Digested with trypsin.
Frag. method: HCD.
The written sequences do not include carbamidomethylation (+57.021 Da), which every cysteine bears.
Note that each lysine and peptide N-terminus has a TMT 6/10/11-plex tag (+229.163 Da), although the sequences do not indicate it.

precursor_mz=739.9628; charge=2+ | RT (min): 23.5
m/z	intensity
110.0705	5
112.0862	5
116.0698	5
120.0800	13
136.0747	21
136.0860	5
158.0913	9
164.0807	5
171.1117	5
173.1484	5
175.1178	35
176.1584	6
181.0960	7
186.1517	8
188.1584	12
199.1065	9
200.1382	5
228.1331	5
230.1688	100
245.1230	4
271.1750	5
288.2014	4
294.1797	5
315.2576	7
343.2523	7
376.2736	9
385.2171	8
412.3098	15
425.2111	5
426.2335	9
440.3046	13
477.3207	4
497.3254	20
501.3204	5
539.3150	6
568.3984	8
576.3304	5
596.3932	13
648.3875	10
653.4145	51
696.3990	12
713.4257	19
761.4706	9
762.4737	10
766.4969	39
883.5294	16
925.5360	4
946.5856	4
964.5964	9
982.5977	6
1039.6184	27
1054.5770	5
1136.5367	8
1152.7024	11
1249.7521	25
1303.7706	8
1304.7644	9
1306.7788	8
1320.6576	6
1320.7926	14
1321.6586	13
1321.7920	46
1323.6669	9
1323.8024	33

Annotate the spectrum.
175.12 y1
288.20 y2
713.43 y6
883.53 y8
982.60 y9
1039.62 y10
1152.70 y11
440.30 b2
497.33 b3
596.39 b4
653.41 b5
766.50 b6
964.60 b8
158.09 y1-NH3
271.18 y2-NH3
385.22 y3-NH3
696.40 y6-NH3
946.59 b8-H2O
412.31 a2
568.40 a4
426.23 internal PTIN
539.32 internal PTINL
112.09 immonium R-NH3
230.17 tag ion

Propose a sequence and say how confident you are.
PIGVGIPTINLR - confident, 99%

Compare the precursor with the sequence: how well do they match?
The calculated value is m/z 739.9664, and the resulting error is -4.9 ppm.